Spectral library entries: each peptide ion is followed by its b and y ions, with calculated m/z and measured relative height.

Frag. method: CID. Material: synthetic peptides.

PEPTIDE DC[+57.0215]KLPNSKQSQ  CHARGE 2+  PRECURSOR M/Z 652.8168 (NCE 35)
234.11 [3%] (y2)
276.06 [8%] (b2)
289.15 [2%] (y5++)
362.17 [2%] (y3)
404.16 [10%] (b3)
408.19 [3%] (b7++)
490.26 [3%] (y4)
515.29 [8%] (y9++)
517.24 [39%] (b4)
536.27 [2%] (b9++)
577.29 [6%] (y5)
579.78 [12%] (b10++)
595.30 [84%] (y10++)
614.30 [2%] (b5)
691.34 [3%] (y6)
728.34 [2%] (b6)
788.39 [100%] (y7)
815.37 [2%] (b7)
901.47 [23%] (y8)
943.47 [6%] (b8)
1029.57 [4%] (y9)
1071.53 [3%] (b9)
1158.56 [5%] (b10)

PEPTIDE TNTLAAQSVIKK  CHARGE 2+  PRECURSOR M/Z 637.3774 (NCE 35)
216.10 [14%] (b2)
275.21 [8%] (y2)
317.15 [15%] (b3)
388.29 [8%] (y3)
422.77 [4%] (y8++)
430.23 [4%] (b4)
479.31 [4%] (y9++)
487.36 [5%] (y4)
501.27 [5%] (b5)
529.83 [41%] (y10++)
564.32 [2%] (b11++)
572.30 [4%] (b6)
574.39 [15%] (y5)
586.85 [8%] (y11++)
700.36 [2%] (b7)
702.45 [18%] (y6)
773.49 [62%] (y7)
787.39 [2%] (b8)
844.53 [100%] (y8)
886.46 [3%] (b9)
957.61 [35%] (y9)
999.55 [5%] (b10)
1058.66 [25%] (y10)
1127.64 [3%] (b11)

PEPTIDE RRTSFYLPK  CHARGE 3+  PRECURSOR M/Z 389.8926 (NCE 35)
147.11 [1%] (y1)
244.17 [6%] (y2)
324.68 [2%] (b5++)
357.25 [1%] (y3)
406.21 [16%] (b6++)
462.76 [100%] (b7++)
511.28 [3%] (b8++)
520.31 [19%] (y4)
811.42 [1%] (b6)

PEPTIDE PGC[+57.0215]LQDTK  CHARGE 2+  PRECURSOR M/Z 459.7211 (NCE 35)
147.11 [3%] (y1)
155.08 [2%] (b2)
248.16 [60%] (y2)
315.11 [8%] (b3)
363.19 [7%] (y3)
382.68 [3%] (y6++)
428.20 [7%] (b4)
491.25 [6%] (y4)
556.25 [5%] (b5)
604.33 [9%] (y5)
671.28 [100%] (b6)
764.36 [12%] (y6)
772.33 [2%] (b7)
821.38 [16%] (y7)

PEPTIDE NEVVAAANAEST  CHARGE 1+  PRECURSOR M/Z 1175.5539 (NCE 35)
343.16 [1%] (b3)
442.23 [2%] (b4)
513.27 [4%] (b5)
521.22 [1%] (y5)
584.30 [13%] (b6)
592.26 [4%] (y6)
655.34 [26%] (b7)
663.29 [11%] (y7)
734.33 [19%] (y8)
769.38 [18%] (b8)
833.40 [13%] (y9)
840.42 [78%] (b9)
932.47 [6%] (y10)
969.46 [100%] (b10)
1056.50 [72%] (b11)
1061.51 [2%] (y11)

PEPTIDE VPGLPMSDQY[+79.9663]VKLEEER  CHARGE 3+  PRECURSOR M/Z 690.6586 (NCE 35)
254.15 [2%] (b3)
304.16 [5%] (y2)
367.23 [8%] (b4)
433.20 [2%] (y3)
562.25 [3%] (y4)
637.29 [3%] (y9++)
675.33 [5%] (y5)
682.36 [3%] (b7)
738.32 [6%] (y11++)
797.39 [3%] (b8)
803.43 [14%] (y6)
852.37 [100%] (y13++)
883.91 [5%] (b15++)
902.49 [2%] (y7)
908.91 [2%] (y14++)
937.42 [21%] (y15++)
948.43 [1%] (b16++)
985.95 [5%] (y16++)
1168.47 [1%] (b10)
1267.54 [3%] (b11)

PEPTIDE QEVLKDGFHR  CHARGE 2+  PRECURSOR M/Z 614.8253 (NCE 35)
175.12 [14%] (y1)
258.11 [21%] (b2)
312.18 [14%] (y2)
316.15 [10%] (y5++)
357.18 [28%] (b3)
380.20 [14%] (y6++)
385.71 [10%] (b7++)
436.74 [14%] (y7++)
459.25 [7%] (y3)
470.26 [10%] (b4)
486.27 [69%] (y8++)
516.27 [97%] (y4)
527.77 [10%] (b9++)
550.80 [24%] (y9++)
598.36 [100%] (b5)
631.29 [62%] (y5)
713.38 [21%] (b6)
759.39 [45%] (y6)
872.47 [34%] (y7)
971.54 [17%] (y8)
1054.53 [17%] (b9)
1100.58 [3%] (y9)

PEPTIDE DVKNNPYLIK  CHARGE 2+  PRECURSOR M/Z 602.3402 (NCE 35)
260.20 [5%] (y2)
343.20 [2%] (b3)
373.28 [3%] (y3)
374.22 [1%] (y6++)
416.20 [2%] (b7++)
457.24 [4%] (b4)
472.75 [5%] (b8++)
495.29 [39%] (y8++)
529.29 [3%] (b9++)
536.34 [6%] (y4)
544.83 [100%] (y9++)
571.28 [11%] (b5)
633.40 [12%] (y5)
747.44 [12%] (y6)
831.40 [3%] (b7)
861.48 [35%] (y7)
944.48 [8%] (b8)
989.58 [4%] (y8)
1057.57 [10%] (b9)

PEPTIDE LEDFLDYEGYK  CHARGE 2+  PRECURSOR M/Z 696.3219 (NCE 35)
243.13 [30%] (b2)
310.18 [2%] (y2)
358.16 [32%] (b3)
367.20 [13%] (y3)
496.24 [16%] (y4)
505.23 [18%] (b4)
575.26 [3%] (y9++)
618.31 [31%] (b5)
639.78 [6%] (y10++)
659.30 [35%] (y5)
733.34 [16%] (b6)
774.33 [88%] (y6)
887.41 [58%] (y7)
896.40 [6%] (b7)
1025.45 [8%] (b8)
1034.48 [33%] (y8)
1082.47 [1%] (b9)
1149.51 [100%] (y9)
1245.53 [6%] (b10)
1278.55 [4%] (y10)

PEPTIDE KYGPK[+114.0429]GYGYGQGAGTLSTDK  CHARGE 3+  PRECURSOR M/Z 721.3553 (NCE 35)
262.14 [3%] (y2)
292.17 [6%] (b2)
332.68 [1%] (y6++)
349.19 [6%] (b3)
363.19 [7%] (y3)
396.71 [1%] (y8++)
446.24 [3%] (b4)
450.22 [22%] (y4)
454.73 [4%] (b7++)
483.25 [3%] (b8++)
489.25 [5%] (y10++)
517.76 [5%] (y11++)
563.30 [14%] (y5)
564.78 [38%] (b9++)
593.29 [17%] (b10++)
599.29 [8%] (y12++)
627.80 [9%] (y13++)
657.32 [55%] (b11++)
664.35 [13%] (y6)
685.83 [21%] (b12++)
688.38 [30%] (b5)
709.33 [7%] (y14++)
721.37 [2%] (y7)
737.84 [32%] (y15++)
745.40 [6%] (b6)
749.86 [9%] (b14++)
792.41 [30%] (y8)
800.38 [7%] (b15++)
849.43 [100%] (y9)
856.92 [8%] (b16++)
900.44 [12%] (b17++)
908.46 [32%] (b7)
935.95 [10%] (y18++)
950.96 [2%] (b18++)
965.48 [14%] (b8)
977.49 [11%] (y10)
1008.48 [18%] (b19++)
1017.48 [44%] (y19++)
1034.51 [32%] (y11)
1128.55 [15%] (b9)
1185.57 [8%] (b10)
1197.57 [2%] (y12)
1254.60 [5%] (y13)
1313.63 [1%] (b11)

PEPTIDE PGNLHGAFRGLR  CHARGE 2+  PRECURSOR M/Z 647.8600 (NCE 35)
269.12 [62%] (b3)
288.20 [11%] (y2)
345.22 [53%] (y3)
360.22 [4%] (y6++)
382.21 [30%] (b4)
388.73 [19%] (y7++)
457.26 [32%] (y8++)
475.75 [28%] (b9++)
501.33 [26%] (y4)
504.26 [11%] (b10++)
513.80 [34%] (y9++)
519.27 [92%] (b5)
560.80 [30%] (b11++)
570.82 [47%] (y10++)
576.29 [21%] (b6)
599.33 [21%] (y11++)
719.43 [11%] (y6)
776.45 [55%] (y7)
794.39 [15%] (b8)
913.51 [32%] (y8)
950.50 [45%] (b9)
1007.52 [15%] (b10)
1026.60 [6%] (y9)
1120.60 [100%] (b11)
1140.64 [4%] (y10)
1197.66 [2%] (y11)

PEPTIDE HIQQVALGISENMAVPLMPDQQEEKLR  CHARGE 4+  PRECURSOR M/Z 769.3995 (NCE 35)
268.15 [1%] (y6+++)
339.19 [3%] (b6++)
379.21 [1%] (b3)
381.53 [2%] (y9+++)
395.73 [4%] (b7++)
401.72 [1%] (y6++)
416.30 [2%] (y3)
424.24 [9%] (b8++)
425.21 [3%] (y10+++)
465.75 [1%] (y7++)
480.78 [11%] (b9++)
495.26 [4%] (y12+++)
507.27 [3%] (b4)
523.27 [2%] (y8++)
524.30 [7%] (b10++)
528.28 [3%] (y13+++)
545.34 [2%] (y4)
551.96 [2%] (y14+++)
571.79 [5%] (y9++)
588.82 [3%] (b11++)
595.64 [3%] (y15+++)
606.34 [10%] (b5)
633.65 [4%] (y16+++)
637.31 [7%] (y10++)
645.84 [8%] (b12++)
674.38 [4%] (y5)
676.67 [4%] (y17+++)
677.37 [16%] (b6)
693.86 [6%] (y11++)
705.68 [11%] (y18+++)
711.36 [48%] (b13++)
742.38 [100%] (y12++)
743.37 [32%] (y19+++)
746.88 [12%] (b14++)
762.38 [2%] (y20+++)
790.46 [11%] (b7)
791.92 [18%] (y13++)
796.42 [15%] (b15++)
802.44 [5%] (y6)
823.75 [4%] (y22+++)
827.44 [85%] (y14++)
844.94 [5%] (b16++)
847.48 [21%] (b8)
856.78 [2%] (y23+++)
892.96 [23%] (y15++)
899.46 [4%] (y24+++)
901.49 [5%] (b17++)
929.80 [6%] (b25+++)
930.50 [6%] (y7)
942.15 [8%] (y25+++)
949.98 [42%] (y16++)
960.56 [15%] (b9)
967.01 [3%] (b18++)
967.49 [6%] (b26+++)
979.84 [5%] (y26+++)
1014.50 [18%] (y17++)
1015.53 [11%] (b19++)
1045.53 [2%] (y8)
1047.59 [5%] (b10)
1058.01 [25%] (y18++)
1073.05 [1%] (b20++)
1114.56 [4%] (y19++)
1142.58 [6%] (y9)
1176.64 [2%] (b11)
1201.10 [1%] (b22++)